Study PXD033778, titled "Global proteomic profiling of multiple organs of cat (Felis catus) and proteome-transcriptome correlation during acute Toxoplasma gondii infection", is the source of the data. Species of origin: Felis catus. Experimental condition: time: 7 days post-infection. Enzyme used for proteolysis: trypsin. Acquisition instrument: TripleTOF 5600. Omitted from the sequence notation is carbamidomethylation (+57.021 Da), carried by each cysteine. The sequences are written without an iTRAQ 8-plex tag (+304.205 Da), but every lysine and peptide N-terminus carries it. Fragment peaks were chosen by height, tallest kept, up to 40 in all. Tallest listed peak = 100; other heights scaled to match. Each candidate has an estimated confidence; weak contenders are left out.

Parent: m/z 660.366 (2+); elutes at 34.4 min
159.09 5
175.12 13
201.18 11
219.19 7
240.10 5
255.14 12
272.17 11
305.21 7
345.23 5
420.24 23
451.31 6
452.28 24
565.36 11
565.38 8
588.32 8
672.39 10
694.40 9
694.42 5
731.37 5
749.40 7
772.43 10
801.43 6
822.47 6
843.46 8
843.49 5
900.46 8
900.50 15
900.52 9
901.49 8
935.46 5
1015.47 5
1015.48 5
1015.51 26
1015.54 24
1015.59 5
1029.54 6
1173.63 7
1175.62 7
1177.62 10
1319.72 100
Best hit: DVETWLPR 0.99
PTMs: only the fixed ones | Chemical formula: C53[13C]7H94N15[15N]O17 | Calculated monoisotopic mass: 1318.7188 Da | Explained intensity: 44% | Cleavages seen: 7 of 7 | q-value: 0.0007 | Protein: ATP-dependent (S)-NAD(P)H-hydrate dehydratase (CARKD, A0ABI7WH67) | Precursor neutral mass: 1318.717 Da
What each peak is: 175.12 [y1], 272.17 [y2], 672.39 [y5], 801.43 [y6], 900.50 [y7], 420.24 [b1], 749.40 [b4], 935.46 [b5], 255.14 [y2-17], 1319.72 [prec], 159.09 [Imm-W]